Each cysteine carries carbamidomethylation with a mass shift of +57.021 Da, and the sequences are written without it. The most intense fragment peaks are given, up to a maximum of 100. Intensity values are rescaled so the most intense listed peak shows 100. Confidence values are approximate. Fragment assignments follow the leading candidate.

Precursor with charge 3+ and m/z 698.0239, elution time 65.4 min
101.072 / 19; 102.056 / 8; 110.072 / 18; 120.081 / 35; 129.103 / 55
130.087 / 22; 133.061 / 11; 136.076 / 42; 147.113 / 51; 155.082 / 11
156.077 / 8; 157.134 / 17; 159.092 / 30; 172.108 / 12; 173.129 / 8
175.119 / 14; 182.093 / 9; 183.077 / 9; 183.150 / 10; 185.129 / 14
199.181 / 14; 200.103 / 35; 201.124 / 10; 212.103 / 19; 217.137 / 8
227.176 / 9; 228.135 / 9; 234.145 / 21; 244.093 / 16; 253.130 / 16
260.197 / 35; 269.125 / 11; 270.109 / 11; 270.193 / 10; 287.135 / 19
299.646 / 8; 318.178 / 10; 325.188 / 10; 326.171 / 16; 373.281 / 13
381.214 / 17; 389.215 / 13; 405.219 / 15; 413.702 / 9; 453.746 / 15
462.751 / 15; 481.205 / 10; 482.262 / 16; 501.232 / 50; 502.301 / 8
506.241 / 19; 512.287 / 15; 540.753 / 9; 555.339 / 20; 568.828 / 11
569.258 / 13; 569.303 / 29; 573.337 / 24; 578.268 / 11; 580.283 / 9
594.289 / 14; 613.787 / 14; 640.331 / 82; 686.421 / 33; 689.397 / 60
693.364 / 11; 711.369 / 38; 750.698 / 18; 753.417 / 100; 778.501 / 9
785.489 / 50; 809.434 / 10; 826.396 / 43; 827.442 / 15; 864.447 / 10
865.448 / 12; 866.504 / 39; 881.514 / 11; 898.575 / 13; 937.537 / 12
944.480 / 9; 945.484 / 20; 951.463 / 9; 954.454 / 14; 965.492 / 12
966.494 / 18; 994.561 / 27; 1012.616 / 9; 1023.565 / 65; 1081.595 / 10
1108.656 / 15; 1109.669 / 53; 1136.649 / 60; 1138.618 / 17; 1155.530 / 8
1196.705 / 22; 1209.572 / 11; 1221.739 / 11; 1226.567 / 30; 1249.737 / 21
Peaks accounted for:
753.417 → y7
640.331 → y6
129.103 → y1-18
147.113 → y1
501.232 → b5
826.396 → b8
866.504 → y8
711.369 → b7
120.081 → Imm-F
1226.567 → b13
994.561 → y10
130.087 → y1-17
234.145 → y2
506.241 → b10^2
101.072 → Imm-Q
381.214 → y3
1138.618 → y12
326.171 → int. PLD
482.262 → y4
954.454 → b9
613.787 → b13^2
569.258 → b12-18^2
937.537 → y9
693.364 → b7-18
578.268 → b12^2
1081.595 → y11
413.702 → b8^2
540.753 → b11-18^2
299.646 → b6^2
102.056 → Imm-E
1155.530 → b12
Suggested sequence: KGEDAPLDQGSGAILASTFSK
Confidence in the match: confident
Modified residues: none; Precursor error: +0.7 ppm; Explained intensity: 40%; Protein match: tRNA (guanine-N(7)-)-methyltransferase non-catalytic subunit WDR4 (WDR4, P57081); Species: Homo sapiens; Residues the ladder does not order: K1-A5, A16-S17

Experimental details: The sample was prepared from Homo sapiens. Sample conditions: material: bladder tissue; method: LC-MS/MS, Q Exactive HF. Fragment ions were generated by HCD.